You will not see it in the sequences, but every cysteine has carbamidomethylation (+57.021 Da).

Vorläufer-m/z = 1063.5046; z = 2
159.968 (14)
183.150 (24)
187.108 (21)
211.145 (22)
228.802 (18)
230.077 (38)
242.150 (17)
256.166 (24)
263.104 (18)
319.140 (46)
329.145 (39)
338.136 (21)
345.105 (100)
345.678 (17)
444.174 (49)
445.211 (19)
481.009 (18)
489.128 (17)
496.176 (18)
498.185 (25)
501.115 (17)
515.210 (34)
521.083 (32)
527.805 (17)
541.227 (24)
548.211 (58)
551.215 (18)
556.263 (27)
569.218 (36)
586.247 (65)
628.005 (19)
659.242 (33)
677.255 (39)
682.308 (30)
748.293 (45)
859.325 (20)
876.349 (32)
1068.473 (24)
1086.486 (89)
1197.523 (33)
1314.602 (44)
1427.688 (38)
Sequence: DNDVAAIIVEPIQAEGGDHY
How sure: secure
Close rivals: none
Elemental formula: C92H140N24O34
Monoisotopic mass: 2124.9964 Da
Mass error: -0.8 ppm
Bond coverage: 13 of 19
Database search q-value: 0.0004
Organism: Caenorhabditis elegans
Precursor neutral mass: 2124.995 Da
Termini: one end was not made by the enzyme
Residues whose order the peaks leave open: D1-N2, V9-E10, P11-I12, G16-D18, H19-Y20
Peak labels:
183.150  internal PI-CO
211.145  internal PI
230.077  b2
242.150  internal IQ
256.166  internal AAI
319.140  y2
329.145  internal NDV
345.105  b3
444.174  b4
498.185  b5-NH3
515.210  b5
548.211  y5
569.218  b6-NH3
586.247  b6
659.242  y6-H2O
677.255  y6
682.308  b7-NH3
748.293  y7
859.325  y8-NH3
876.349  y8
1068.473  y10-H2O
1086.486  y10
1197.523  y11-H2O
1314.602  y12
1427.688  y13

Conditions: The sample under study is from Caenorhabditis elegans. Sample details: strain: syp-4::ha(ie29); gfp::cosa-1(meIs8); genotype: HA-tagged SYP-4, GFP-tagged COSA-1; material: meiotic nuclei from germline; time: young adult (48 hours after L1); medium: peptone-enriched nematode growth medium with E. coli OP50; treatment: bait: anti-HA antibody (SYP-4::HA); extract: anti-HA immunoprecipitation, in-gel digestion. The protease used was chymotrypsin.